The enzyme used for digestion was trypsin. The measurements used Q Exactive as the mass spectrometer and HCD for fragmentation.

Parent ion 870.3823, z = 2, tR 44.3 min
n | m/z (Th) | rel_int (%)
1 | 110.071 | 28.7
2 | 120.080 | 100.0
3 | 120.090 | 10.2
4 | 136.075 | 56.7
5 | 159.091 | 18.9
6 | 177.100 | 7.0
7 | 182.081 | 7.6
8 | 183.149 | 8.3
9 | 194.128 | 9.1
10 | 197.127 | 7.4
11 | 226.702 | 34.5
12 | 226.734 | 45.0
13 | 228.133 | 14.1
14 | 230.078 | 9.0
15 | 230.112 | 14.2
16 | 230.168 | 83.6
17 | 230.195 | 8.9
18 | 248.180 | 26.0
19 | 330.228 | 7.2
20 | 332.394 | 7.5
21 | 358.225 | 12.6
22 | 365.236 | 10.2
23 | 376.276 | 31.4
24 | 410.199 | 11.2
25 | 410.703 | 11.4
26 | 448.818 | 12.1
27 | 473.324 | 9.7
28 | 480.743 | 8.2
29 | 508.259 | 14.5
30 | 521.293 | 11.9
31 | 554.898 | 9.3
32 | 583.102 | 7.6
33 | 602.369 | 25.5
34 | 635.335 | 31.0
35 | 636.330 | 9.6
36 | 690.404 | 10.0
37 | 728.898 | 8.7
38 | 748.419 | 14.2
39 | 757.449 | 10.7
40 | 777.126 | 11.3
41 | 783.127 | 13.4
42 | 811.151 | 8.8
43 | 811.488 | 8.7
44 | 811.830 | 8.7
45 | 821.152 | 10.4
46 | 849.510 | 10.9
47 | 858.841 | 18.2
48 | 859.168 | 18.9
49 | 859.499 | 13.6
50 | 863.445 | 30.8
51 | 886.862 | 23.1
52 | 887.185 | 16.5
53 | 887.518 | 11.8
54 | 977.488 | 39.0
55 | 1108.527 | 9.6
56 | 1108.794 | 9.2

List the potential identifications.
(+229.16)-QYNLDNMMDGFY (prob. 99%)

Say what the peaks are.
182.081  y1
358.225  b1
521.293  b2
635.335  b3
748.419  b4
863.445  b5
977.488  b6
1108.527  b7
120.080  immonium F
136.075  immonium Y
230.168  tag ion
636.330  b3 iso1